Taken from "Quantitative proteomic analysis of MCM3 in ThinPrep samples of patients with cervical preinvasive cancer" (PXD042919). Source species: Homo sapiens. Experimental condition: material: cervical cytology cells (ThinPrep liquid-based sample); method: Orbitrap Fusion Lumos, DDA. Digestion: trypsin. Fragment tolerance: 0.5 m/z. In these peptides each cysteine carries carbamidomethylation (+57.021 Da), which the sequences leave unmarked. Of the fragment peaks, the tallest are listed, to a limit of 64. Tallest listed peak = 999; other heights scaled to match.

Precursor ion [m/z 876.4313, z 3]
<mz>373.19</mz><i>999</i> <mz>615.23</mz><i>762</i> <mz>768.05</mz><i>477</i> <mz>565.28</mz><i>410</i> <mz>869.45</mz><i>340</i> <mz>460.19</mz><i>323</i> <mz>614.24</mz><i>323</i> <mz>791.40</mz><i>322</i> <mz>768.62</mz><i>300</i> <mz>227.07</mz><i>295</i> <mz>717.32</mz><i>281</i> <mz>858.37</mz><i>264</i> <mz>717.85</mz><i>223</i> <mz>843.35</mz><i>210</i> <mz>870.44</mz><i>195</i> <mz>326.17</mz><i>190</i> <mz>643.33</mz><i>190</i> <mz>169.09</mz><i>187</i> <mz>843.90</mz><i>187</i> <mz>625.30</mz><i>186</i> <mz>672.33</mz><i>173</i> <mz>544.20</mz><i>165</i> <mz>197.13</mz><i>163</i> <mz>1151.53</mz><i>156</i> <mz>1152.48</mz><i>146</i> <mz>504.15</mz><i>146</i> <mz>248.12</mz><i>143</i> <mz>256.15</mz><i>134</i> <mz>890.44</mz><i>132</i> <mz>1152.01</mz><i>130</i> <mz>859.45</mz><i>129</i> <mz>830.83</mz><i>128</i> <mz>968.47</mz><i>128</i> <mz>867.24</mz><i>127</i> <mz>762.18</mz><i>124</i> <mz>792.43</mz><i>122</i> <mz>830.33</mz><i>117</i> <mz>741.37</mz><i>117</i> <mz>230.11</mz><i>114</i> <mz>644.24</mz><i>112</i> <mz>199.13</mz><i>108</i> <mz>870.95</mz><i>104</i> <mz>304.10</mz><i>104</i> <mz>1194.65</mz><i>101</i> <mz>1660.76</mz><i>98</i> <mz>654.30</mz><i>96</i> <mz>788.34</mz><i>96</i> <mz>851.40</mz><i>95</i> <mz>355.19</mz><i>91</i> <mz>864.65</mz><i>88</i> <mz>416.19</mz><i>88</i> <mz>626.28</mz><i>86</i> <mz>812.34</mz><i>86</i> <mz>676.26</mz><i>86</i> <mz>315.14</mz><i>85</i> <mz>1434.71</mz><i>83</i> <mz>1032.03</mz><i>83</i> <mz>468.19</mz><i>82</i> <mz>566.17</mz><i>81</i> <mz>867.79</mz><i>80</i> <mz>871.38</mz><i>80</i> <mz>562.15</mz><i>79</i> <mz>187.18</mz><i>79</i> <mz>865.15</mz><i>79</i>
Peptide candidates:
#1 VPEPGCTKVPEPGCTKVPEPGYTK, probability 90%
Mods: only the fixed ones
Molecular formula: C115H183N29O37S2
Error: -1.9 ppm
Share of listed intensity explained: 34%
Peak assignments:
248.12,y2
468.19,y4
565.28,y5
791.40,y7
890.44,y8
717.32,y13^2+
830.83,y15^2+
1151.53,y21^2+
768.05,y21^3+
197.13,b2
326.17,b3
741.37,b7
968.47,b9
1194.65,b11
1032.03,b19^2+
230.11,y2-18
676.26,y6-18
851.40,b8-18
169.09,a2
869.45,b8 or b16^2+
566.17,y5 13C
792.43,y7 13C